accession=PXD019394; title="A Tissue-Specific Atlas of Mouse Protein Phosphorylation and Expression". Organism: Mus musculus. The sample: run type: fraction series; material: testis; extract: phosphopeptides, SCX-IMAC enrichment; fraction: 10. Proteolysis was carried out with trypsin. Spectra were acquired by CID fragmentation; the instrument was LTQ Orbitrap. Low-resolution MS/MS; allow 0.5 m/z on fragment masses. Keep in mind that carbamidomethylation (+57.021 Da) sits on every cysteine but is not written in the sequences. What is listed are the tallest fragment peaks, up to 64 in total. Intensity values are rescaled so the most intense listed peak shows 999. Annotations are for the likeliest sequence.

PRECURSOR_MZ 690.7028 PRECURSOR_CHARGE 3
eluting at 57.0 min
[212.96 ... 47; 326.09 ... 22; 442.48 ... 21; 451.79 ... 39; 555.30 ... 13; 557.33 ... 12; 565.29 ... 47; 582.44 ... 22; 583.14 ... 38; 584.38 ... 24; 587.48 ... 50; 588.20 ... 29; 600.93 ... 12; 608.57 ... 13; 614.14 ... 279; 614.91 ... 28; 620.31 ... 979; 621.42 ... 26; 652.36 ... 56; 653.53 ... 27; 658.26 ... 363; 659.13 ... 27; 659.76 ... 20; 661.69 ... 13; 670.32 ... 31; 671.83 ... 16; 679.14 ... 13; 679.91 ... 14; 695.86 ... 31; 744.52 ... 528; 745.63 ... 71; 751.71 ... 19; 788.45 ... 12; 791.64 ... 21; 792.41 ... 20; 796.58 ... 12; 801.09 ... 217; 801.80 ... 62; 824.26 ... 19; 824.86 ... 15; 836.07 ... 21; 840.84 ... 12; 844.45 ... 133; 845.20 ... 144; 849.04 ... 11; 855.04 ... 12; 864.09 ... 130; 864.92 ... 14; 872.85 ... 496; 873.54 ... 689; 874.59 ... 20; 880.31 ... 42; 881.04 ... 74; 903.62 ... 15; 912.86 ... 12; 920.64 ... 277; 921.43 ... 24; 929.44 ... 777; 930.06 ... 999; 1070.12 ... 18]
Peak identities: 451.79 -> y8++, 744.52 -> y13++, 801.09 -> y14++, 844.45 -> y15++, 872.85 -> y16++, 929.44 -> y17++, 620.31 -> y17+++, 212.96 -> b2, 864.09 -> y16-H2O++, 920.64 -> y17-H2O++, 614.14 -> y17-H2O+++, 565.29 -> b6-H2O, 658.26 -> parent-H3PO4+++
First choice: LVIGSLPAHLS(+79.97)PHLFGGFK
Estimated confidence: 0.98
Elemental formula: C96H149N24O25P
Protein match: E3 ubiquitin-protein ligase ZNRF2 (Znrf2, Q71FD5)
Organism: Mus musculus
Order not fixed by the main ion series: L1-V2, P7-S11, P12-K19